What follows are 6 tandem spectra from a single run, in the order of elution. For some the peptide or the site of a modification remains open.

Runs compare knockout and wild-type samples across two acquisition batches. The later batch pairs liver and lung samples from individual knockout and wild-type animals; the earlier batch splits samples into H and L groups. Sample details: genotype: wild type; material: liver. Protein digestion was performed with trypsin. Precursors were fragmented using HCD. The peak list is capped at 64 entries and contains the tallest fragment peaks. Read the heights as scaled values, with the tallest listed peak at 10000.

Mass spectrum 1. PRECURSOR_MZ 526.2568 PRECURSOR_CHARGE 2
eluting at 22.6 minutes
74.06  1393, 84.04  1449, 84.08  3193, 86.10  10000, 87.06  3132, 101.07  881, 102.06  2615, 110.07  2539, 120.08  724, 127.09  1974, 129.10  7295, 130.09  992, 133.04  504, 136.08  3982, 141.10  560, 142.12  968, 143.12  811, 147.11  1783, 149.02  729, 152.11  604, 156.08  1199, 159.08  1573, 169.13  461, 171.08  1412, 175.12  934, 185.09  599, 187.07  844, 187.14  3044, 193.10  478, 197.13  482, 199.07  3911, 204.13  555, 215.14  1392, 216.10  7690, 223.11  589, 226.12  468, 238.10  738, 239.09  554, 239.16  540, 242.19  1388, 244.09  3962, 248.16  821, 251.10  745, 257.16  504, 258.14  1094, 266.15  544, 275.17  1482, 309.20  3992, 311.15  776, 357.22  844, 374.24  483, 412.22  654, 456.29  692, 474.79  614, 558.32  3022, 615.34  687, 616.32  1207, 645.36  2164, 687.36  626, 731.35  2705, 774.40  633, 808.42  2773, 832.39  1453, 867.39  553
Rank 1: [+57.0215]-GEYSPSVQK
Certainty: more likely than not, 65%
Next best: GE[+57.0215]YSPSVQK - less likely, 5%
Too few site-determining ions to place the modification firmly.
Observed mass: 1050.499 Da
Labelled peaks (best match): imm E-H2O 84.04, imm K-NH3 84.08, a1 87.06, imm Q 101.07, imm E 102.06, y1-H2O 129.10, y1-NH3 130.09, imm Y 136.08, y1 147.11, a2 216.10, b2 244.09, y2-H2O 257.16, y2-NH3 258.14, y2 275.17, y3 374.24, internal-PSVQ 412.22, y5 558.32, y6 645.36, y7 808.42

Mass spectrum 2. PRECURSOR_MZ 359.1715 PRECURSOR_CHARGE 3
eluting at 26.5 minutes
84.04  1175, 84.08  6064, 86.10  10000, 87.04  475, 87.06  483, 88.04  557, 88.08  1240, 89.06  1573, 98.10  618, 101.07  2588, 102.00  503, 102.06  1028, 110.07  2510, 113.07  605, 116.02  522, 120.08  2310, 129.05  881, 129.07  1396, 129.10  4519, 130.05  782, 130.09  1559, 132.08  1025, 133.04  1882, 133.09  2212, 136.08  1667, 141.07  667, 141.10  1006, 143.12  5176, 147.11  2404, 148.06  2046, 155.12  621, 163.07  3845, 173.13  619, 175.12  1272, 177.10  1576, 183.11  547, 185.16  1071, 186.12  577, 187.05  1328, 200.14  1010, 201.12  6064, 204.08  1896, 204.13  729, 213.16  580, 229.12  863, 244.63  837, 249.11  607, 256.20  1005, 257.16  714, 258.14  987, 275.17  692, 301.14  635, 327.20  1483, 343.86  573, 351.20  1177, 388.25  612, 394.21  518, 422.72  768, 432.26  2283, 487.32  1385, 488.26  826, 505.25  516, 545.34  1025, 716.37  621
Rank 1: C[+57.0215]AGADIHGFK
Certainty: highly likely, 90%
Next best: n/a
Monoisotopic mass: 1074.4917 Da; Precursor error: +0.9 ppm; Bonds covered: 6 of 9; Observed mass: 1074.493 Da
Labelled peaks: imm K-NH3 84.08, imm L/I 86.10, imm D 88.04, imm H 110.07, imm F 120.08, y1-H2O 129.10, y1-NH3 130.09, a1 133.04, y1 147.11, a2 204.08, y4 2+ 244.63, y3 351.20, y7 2+ 394.21, y8 2+ 422.72, y4 488.26, y6 716.37

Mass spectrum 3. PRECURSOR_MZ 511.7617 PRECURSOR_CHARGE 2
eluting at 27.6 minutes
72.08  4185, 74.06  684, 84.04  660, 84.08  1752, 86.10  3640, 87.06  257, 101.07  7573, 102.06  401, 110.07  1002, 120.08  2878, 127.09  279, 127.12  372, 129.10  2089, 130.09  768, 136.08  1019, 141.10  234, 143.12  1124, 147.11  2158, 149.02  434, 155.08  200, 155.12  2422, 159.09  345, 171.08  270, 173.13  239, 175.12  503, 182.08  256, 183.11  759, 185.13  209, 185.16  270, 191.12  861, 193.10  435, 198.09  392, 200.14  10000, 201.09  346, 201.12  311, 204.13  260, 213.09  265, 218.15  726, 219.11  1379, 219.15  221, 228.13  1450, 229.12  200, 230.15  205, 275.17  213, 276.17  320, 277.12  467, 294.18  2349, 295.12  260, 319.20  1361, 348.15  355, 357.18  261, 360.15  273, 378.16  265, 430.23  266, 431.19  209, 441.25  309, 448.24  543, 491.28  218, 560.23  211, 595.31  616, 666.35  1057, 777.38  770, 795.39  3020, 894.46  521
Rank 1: [+57.0215]-AVEAFETAK
Certainty: highly likely, 85%
Next best: n/a
Monoisotopic mass: 1021.5080 Da; Precursor error: +0.8 ppm; Bonds covered: 8 of 8; Observed mass: 1021.509 Da
Labelled peaks: imm V 72.08, imm T 74.06, imm E-H2O 84.04, imm K-NH3 84.08, a1 101.07, imm E 102.06, imm F 120.08, y1-H2O 129.10, y1-NH3 130.09, y1 147.11, internal-AF-CO 191.12, a2 200.14, internal-EA 201.09, y2-NH3 201.12, y2 218.15, internal-AF 219.11, b2 228.13, internal-VE 229.12, internal-FE 277.12, y3 319.20, internal-EAF 348.15, b3 357.18, internal-FET-H2O 360.15, internal-FET 378.16, y4-H2O 430.23, y4 448.24, y5 595.31, y6 666.35, y7-H2O 777.38, y7 795.39, y8 894.46

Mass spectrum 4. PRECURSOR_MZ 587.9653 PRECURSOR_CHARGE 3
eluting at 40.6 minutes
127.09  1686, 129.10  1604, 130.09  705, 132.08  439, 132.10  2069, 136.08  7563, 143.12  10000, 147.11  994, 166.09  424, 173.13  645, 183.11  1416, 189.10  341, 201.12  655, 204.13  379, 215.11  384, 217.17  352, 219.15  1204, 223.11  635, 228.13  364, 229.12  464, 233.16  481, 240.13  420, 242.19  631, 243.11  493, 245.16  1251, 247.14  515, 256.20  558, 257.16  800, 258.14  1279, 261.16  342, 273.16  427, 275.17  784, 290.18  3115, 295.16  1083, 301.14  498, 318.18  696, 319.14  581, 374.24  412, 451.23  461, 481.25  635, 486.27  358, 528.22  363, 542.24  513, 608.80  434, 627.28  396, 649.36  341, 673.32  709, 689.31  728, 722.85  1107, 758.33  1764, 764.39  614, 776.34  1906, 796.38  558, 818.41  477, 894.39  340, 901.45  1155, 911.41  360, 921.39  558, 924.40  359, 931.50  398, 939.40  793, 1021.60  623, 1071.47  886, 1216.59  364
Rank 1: [+57.0215]-LFVEDSIHDQFVQK
Certainty: more likely than not, 70%
Next best: n/a
Observed mass: 1760.874 Da
Labelled peaks: y1-H2O 129.10, y1-NH3 130.09, a1 143.12, y1 147.11, y2-H2O 257.16, y2-NH3 258.14, y4 2+ 261.16, y2 275.17, a2 290.18, b2 318.18, y3 374.24, y7 2+ 451.23, internal-HDQF 528.22, y10 2+ 608.80, y5 649.36, y11 2+ 673.32, y12 2+ 722.85, y6 764.39, y7 901.45, y10 1216.59

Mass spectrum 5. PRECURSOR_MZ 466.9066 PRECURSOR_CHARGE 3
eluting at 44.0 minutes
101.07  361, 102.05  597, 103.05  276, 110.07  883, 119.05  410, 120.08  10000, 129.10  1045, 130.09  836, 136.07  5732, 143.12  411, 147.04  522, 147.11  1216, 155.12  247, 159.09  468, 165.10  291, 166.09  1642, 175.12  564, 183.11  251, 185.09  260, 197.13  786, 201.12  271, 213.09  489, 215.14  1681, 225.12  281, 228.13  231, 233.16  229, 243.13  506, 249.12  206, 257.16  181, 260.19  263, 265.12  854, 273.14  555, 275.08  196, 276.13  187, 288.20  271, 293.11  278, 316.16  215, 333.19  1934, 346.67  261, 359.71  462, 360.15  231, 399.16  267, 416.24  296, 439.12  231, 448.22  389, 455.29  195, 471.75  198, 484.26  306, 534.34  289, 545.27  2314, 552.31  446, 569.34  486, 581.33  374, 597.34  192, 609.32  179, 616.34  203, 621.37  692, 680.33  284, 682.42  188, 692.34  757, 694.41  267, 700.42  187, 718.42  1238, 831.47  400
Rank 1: YEFQHLSSFIK
Certainty: highly likely, 85%
Next best: n/a
Monoisotopic mass: 1397.6980 Da; Precursor error: +0.0 ppm; Bonds covered: 6 of 10; Observed mass: 1397.698 Da
Labelled peaks: imm Q 101.07, imm E 102.05, imm H 110.07, imm F 120.08, y1-H2O 129.10, y1-NH3 130.09, imm Y 136.07, y1 147.11, internal-LS-H2O 183.11, internal-LS 201.12, y2 260.19, a2 265.12, internal-FQ 276.13, b2 293.11, y7 2+ 416.24, y8-NH3 2+ 471.75, y5 581.33, y10-H2O 2+ 609.32, y6 694.41, y7 831.47

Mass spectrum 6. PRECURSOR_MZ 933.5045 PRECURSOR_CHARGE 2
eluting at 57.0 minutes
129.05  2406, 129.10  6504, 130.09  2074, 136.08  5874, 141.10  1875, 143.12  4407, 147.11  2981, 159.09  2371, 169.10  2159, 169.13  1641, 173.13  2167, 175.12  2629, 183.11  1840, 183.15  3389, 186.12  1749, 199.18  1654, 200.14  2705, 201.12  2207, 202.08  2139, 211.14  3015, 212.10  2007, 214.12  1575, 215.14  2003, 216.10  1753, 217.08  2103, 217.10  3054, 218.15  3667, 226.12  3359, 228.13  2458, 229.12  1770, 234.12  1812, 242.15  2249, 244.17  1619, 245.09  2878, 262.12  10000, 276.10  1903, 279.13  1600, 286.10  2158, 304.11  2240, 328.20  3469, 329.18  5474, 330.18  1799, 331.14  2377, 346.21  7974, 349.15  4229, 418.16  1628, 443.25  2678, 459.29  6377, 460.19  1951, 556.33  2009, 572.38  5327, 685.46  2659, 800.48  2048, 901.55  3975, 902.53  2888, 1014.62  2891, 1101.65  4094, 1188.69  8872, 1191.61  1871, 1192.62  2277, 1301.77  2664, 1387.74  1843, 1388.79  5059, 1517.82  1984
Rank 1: FNSESLSSLTDILIQAK
Certainty: highly likely, 90%
Next best: n/a
Monoisotopic mass: 1864.9782 Da; Precursor error: +8.7 ppm; Bonds covered: 15 of 16; Observed mass: 1864.994 Da
Labelled peaks: y1-H2O 129.10, y1-NH3 130.09, y1 147.11, y2-H2O 200.14, y2-NH3 201.12, internal-NS 202.08, internal-LT 215.14, internal-SE 217.08, y2 218.15, internal-DI 229.12, a2 234.12, internal-IQ 242.15, b2-NH3 245.09, b2 262.12, internal-SES-H2O 286.10, internal-SES 304.11, y3-H2O 328.20, y3-NH3 329.18, b3-H2O 331.14, y3 346.21, b3 349.15, internal-LTDI 443.25, y4 459.29, b4-H2O 460.19, y5 572.38, y6 685.46, y7 800.48, y8 901.55, y9 1014.62, y10 1101.65, y11 1188.69, y12 1301.77, y13 1388.79, y14 1517.82